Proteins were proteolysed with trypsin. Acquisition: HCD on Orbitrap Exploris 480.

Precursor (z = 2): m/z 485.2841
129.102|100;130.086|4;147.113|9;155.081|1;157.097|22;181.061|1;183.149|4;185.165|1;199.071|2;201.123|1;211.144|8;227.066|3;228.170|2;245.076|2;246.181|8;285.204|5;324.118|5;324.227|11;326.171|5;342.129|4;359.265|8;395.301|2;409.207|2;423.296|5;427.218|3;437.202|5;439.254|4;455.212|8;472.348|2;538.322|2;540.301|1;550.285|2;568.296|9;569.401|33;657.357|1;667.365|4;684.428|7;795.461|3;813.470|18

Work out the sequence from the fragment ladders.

For the precursor at m/z 485.2841 in charge state 2+, the neutral mass is 968.554 Da.

y fragments, read from the C-terminus, starting with one water and one proton (19.018):
y1 147.113: +128.095 = K
y2 246.181: +99.068 = V
y3 359.265: +113.084 = L/I
y4 472.348: +113.083 = L/I
y5 569.401: +97.053 = P
y6 684.428: +115.027 = D
y7 813.470: +129.042 = E
Mass difference, last y ion to MH+: 156.09 = a gap (could be R, or G + V, in either order)

The steps fix [156.09]EDPLLVK, where a mass stands for residues that they leave open. L = Leu or Ile.

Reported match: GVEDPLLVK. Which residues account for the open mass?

GV weighs 156.090, for the gap of 156.09.
Its calculated mass is 968.554 Da, and the precursor gives 968.554.

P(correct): 99%
Peak identities: 129.102 is a(2), 569.401 is y(5), 157.097 is b(2), 813.470 is y(7), 324.227 is internal PLL, 147.113 is y(1), 246.181 is y(2), 359.265 is y(3), 455.212 is internal EDPL, 211.144 is internal PL, 684.428 is y(6), 326.171 is internal DPL, 324.118 is internal EDP-H2O, 423.296 is internal PLLV, 285.204 is y(5)^2+, 183.149 is internal PL-CO, 130.086 is y(1)-NH3, 439.254 is internal DPLL, 342.129 is internal EDP, 795.461 is y(7)-H2O, 227.066 is internal ED-H2O, 245.076 is internal ED, 472.348 is y(4), 228.170 is y(2)-H2O